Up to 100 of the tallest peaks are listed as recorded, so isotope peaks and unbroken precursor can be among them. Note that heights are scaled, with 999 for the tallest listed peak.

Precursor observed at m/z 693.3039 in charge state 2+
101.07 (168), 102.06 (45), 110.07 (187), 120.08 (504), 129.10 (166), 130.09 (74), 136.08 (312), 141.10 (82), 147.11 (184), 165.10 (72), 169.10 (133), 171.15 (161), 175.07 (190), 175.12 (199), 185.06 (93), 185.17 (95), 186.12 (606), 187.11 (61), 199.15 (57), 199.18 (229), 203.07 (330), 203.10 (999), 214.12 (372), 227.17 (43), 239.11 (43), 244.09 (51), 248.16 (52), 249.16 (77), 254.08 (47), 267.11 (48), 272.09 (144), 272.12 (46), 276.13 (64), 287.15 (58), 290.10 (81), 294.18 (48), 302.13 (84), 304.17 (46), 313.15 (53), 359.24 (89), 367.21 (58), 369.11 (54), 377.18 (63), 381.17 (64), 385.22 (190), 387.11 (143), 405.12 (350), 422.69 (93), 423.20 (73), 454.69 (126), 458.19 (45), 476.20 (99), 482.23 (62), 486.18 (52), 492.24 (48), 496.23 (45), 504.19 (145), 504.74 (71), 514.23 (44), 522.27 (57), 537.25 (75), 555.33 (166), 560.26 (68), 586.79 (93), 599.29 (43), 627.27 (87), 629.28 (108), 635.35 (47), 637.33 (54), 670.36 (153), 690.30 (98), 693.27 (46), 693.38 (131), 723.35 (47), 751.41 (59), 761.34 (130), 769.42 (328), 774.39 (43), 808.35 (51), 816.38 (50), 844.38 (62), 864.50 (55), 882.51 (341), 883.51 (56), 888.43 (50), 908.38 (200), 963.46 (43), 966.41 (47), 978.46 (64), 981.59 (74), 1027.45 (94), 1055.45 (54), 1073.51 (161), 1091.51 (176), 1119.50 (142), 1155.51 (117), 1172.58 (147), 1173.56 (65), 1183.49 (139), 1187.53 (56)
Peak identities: y2 = 203.10; b2 = 304.17; b5 = 690.30; b6 = 761.34; b6++ = 381.17; b7 = 908.38; b7++ = 454.69; b8 = 1055.45; b9 = 1183.49; y3-H2O = 313.15; b2-NH3 = 287.15; b7-CH4SO = 844.38; b9-CH4SO = 1119.50; a8 = 1027.45; a9 = 1155.51; imm(Q) = 101.07; imm(E) = 102.06; imm(F) = 120.08
Candidates, best first: {"FRC[Carbamidomethyl]PEAM[Oxidation]FQPS": "99%"}
Mods: carbamidomethylation on C3 and oxidation on M7; Chemical formula: C60H88N16O18S2; Calculated mass: 1384.5904 Da; Error: +2.1 ppm; Measured neutral mass: 1384.593 Da; Cleavage: one end was not made by the enzyme; Order not fixed by the main ion series: F1-R2, C3-E5, P10-S11

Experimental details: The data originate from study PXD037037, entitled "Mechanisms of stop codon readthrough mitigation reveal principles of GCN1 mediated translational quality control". The study's record names Caenorhabditis elegans and Homo sapiens. Proteins were proteolysed with trypsin. Fragmentation by HCD; spectra measured on Q Exactive HF.